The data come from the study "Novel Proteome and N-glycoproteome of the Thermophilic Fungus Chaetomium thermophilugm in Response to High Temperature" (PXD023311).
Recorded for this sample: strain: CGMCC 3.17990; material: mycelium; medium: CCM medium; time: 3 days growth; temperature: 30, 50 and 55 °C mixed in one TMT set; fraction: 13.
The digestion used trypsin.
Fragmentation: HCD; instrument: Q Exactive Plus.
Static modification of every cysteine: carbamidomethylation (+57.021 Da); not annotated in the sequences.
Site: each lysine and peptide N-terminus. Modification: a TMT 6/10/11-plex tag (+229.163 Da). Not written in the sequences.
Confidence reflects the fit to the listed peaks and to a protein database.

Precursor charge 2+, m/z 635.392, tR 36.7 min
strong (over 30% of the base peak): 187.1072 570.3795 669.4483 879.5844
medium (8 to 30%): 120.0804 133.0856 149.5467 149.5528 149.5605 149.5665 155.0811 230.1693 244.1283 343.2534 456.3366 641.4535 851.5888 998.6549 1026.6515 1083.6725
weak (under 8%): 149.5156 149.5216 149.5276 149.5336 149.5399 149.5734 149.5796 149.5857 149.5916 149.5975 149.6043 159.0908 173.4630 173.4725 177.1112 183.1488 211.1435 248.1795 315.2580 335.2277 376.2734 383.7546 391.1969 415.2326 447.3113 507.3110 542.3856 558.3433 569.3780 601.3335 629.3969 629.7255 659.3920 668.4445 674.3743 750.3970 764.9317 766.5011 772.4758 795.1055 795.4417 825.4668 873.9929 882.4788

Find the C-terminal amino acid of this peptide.
A, that is, alanine.

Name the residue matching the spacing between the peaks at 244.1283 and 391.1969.
With a residue mass of 147.0684, phenylalanine (F) matches the gap of 147.0686.

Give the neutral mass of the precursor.
1268.769 Da, i.e. (m/z − 1.00728) × 2.

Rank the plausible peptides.
LLNVPLFGPA
Confidence: 0.99

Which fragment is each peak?
120.0804: imm. F
155.0811: internal GP
183.1488: internal PL-CO
187.1072: y(2)+
211.1435: internal PL
230.1693: tag ion
244.1283: y(3)+
315.2580: a(1)+
343.2534: b(1)+
391.1969: y(4)+
415.2326: internal PLFG
456.3366: b(2)+
542.3856: a(3)+
570.3795: b(3)+
601.3335: y(6)+
641.4535: a(4)+
669.4483: b(4)+
766.5011: b(5)+
851.5888: a(6)+
879.5844: b(6)+
998.6549: a(7)+
1026.6515: b(7)+
1083.6725: b(8)+

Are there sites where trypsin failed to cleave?
No missed cleavages.